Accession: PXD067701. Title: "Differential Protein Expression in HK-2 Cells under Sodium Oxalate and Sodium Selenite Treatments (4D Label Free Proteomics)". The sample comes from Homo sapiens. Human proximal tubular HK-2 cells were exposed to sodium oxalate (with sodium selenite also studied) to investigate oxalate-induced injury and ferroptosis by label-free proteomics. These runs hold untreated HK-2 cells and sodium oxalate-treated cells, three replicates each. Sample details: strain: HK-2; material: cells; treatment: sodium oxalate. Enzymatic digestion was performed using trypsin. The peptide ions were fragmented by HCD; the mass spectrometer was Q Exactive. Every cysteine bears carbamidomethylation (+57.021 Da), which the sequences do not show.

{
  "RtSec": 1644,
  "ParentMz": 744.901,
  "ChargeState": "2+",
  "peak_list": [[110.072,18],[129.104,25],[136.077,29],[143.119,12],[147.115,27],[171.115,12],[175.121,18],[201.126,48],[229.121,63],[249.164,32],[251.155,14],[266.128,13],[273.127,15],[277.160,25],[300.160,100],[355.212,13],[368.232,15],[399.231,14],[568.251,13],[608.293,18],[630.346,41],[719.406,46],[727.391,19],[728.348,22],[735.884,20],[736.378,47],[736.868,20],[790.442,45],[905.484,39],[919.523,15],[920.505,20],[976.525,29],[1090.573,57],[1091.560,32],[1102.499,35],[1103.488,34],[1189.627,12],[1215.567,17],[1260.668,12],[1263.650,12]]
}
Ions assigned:
110.072,H immonium
129.104,y1-H2O
143.119,int(AV-CO)
147.115,y1
171.115,int(AV)
201.126,a2
229.121,b2
251.155,int(LH)
300.160,b3
355.212,y3
399.231,b4
719.406,y7
735.884,precursor-H2O^2+
736.378,precursor-NH3^2+
790.442,y8
976.525,y9
1090.573,y10
1189.627,y11
1260.668,y12
Call: DIAVNWAGGLHHAK - confident
Intensity explained: 56% | Source protein: Histone deacetylase 1 (HDAC1, Q13547) | Order taken from the database: D1-I2, G8-H11, H12-A13